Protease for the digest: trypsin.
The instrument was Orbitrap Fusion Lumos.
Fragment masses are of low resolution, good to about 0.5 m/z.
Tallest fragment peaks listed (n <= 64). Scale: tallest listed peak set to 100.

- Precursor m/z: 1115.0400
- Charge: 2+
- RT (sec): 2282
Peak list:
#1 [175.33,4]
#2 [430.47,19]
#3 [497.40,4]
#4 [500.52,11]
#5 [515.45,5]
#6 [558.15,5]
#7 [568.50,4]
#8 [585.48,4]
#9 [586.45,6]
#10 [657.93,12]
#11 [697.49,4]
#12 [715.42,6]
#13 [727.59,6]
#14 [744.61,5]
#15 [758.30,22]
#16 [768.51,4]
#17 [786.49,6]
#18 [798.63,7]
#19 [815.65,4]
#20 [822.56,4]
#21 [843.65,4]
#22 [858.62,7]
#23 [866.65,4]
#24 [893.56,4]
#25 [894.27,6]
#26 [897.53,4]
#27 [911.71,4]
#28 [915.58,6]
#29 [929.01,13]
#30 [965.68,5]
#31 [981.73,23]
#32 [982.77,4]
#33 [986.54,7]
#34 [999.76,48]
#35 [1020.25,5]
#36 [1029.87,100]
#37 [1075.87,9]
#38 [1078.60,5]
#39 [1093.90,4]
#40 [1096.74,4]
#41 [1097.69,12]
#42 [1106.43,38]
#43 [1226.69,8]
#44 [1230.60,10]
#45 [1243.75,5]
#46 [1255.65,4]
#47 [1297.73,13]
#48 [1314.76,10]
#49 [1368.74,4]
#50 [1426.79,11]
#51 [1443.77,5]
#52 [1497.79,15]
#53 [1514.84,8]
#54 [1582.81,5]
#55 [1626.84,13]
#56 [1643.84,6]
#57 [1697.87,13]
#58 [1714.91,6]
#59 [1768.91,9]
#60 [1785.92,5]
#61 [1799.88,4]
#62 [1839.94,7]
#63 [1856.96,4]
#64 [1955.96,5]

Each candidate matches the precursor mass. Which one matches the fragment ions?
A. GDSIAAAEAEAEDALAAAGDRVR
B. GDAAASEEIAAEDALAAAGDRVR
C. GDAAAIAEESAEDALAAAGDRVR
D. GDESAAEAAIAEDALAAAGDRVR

Answer: A
In terms of matched b and y ions, the counts are 28 for A, 15 for B, 15 for C and 15 for D.

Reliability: 99%
Marked peaks: 175.33 y1+, 430.47 y3+, 497.40 b6-H2O+, 515.45 b6+, 568.50 b7-H2O+, 585.48 y5-NH3+, 586.45 b7+, 657.93 y13++, 697.49 b8-H2O+, 715.42 b8+, 727.59 y7-NH3+, 744.61 y7+, 758.30 y15++, 768.51 b9-H2O+, 786.49 b9+, 798.63 y8-NH3+, 815.65 y8+, 822.56 y16++, 893.56 y18++, 897.53 b10-H2O+, 911.71 y9-NH3+, 915.58 b10+, 929.01 y19++, 981.73 y10-H2O+, 982.77 y10-H2O+ M+1, 986.54 b11+, 999.76 y10+, 1020.25 y21-H2O++, 1096.74 y11-H2O+, 1097.69 y11-NH3+, 1106.43 p-H2O++, 1226.69 y12-NH3+, 1230.60 b13+, 1243.75 y12+, 1297.73 y13-NH3+, 1314.76 y13+, 1426.79 y14-NH3+, 1443.77 y14+, 1497.79 y15-NH3+, 1514.84 y15+, 1626.84 y16-NH3+, 1643.84 y16+, 1697.87 y17-NH3+, 1714.91 y17+, 1768.91 y18-NH3+, 1785.92 y18+, 1799.88 b20+, 1839.94 y19-NH3+, 1856.96 y19+, 1955.96 b21+